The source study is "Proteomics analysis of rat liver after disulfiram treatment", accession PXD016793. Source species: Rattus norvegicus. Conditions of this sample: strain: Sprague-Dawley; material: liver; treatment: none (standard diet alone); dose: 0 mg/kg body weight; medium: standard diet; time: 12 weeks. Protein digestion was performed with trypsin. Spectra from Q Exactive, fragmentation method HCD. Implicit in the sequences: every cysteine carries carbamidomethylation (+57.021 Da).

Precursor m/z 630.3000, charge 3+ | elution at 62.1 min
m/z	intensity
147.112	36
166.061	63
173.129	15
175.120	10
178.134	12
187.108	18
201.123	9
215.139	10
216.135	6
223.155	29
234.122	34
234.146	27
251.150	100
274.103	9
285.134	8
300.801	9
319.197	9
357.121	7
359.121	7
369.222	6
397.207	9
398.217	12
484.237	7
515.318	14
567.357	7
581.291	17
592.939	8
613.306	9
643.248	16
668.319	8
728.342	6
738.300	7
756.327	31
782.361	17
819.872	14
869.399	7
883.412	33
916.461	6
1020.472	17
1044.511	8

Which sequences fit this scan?
1. IHFDQDLHTNSPSYSK: confident

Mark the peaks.
147.112 → y1
216.135 → y2-H2O
223.155 → a2
234.146 → y2
251.150 → b2
285.134 → int(HF)
359.121 → int(DQD)
397.207 → y3
398.217 → b3
484.237 → y4
581.291 → y5
668.319 → y6
756.327 → b6
782.361 → y7
819.872 → y14(2+)
883.412 → y8
1020.472 → y9

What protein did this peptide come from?
Phosphatidylserine decarboxylase proenzyme, mitochondrial (Pisd, D3ZAW2), residues 328 to 343.

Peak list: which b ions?
b2, b3 and b6.

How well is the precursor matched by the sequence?
Computed m/z 630.2990, giving +1.6 ppm error.

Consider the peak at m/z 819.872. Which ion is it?
It is y14(2+) at m/z 819.872: the last 14 residues (FDQDLHTNSPSYSK), charge 2+.